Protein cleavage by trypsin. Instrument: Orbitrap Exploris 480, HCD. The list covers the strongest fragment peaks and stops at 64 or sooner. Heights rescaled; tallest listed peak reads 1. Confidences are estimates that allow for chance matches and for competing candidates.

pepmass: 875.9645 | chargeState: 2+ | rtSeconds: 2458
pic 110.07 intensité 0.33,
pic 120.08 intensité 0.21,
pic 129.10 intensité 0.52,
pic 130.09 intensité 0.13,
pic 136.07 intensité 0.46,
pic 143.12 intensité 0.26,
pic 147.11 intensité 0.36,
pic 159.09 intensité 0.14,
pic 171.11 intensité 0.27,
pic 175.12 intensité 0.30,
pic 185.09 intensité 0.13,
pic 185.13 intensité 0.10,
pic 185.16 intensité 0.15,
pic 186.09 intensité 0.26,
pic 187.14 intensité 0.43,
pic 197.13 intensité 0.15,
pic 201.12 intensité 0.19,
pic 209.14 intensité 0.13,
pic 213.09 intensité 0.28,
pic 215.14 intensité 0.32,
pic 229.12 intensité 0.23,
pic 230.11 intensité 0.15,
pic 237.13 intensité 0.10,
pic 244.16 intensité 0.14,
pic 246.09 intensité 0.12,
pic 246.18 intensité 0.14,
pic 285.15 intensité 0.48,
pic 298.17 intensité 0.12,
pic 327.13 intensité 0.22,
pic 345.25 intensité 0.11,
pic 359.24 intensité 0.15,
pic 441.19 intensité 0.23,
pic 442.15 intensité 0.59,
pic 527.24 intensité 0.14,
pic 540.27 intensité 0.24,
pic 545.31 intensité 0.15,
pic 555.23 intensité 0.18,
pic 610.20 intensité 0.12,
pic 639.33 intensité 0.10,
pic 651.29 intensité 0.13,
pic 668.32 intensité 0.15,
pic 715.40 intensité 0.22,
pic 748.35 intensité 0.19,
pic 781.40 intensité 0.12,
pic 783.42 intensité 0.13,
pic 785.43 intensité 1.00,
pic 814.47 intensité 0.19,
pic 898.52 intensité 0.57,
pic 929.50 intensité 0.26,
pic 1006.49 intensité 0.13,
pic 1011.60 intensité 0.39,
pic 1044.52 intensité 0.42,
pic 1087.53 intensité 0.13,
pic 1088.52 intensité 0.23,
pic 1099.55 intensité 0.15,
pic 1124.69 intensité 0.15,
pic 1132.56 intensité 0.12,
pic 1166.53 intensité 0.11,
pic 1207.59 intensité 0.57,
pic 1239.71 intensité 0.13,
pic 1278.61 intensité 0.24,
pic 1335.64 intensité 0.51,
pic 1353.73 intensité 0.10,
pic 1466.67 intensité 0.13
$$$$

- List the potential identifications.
  ANPDNDLLLPDEVVVK
Estimated confidence: 0.99
Next best: none found

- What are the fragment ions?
  785.43: y7, 442.15: internal PDND, 898.52: y8, 129.10: y1-H2O, 1011.60: y9, 147.11: y1, 186.09: b2, 540.27: internal PDEVV, 441.19: internal PDEV, 327.13: internal NPD, 668.32: internal PDNDLL, 1124.69: y10, 246.18: y2, 783.42: y14++, 1239.71: y11, 130.09: y1-NH3, 610.20: b6-NH3, 345.25: y3, 639.33: internal PDEVVV

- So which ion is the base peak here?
  m/z 785.43: y7, the last 7 residues (PDEVVVK), charge 1+.

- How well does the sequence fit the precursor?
  -0.2 ppm, based on a calculated m/z of 875.9647.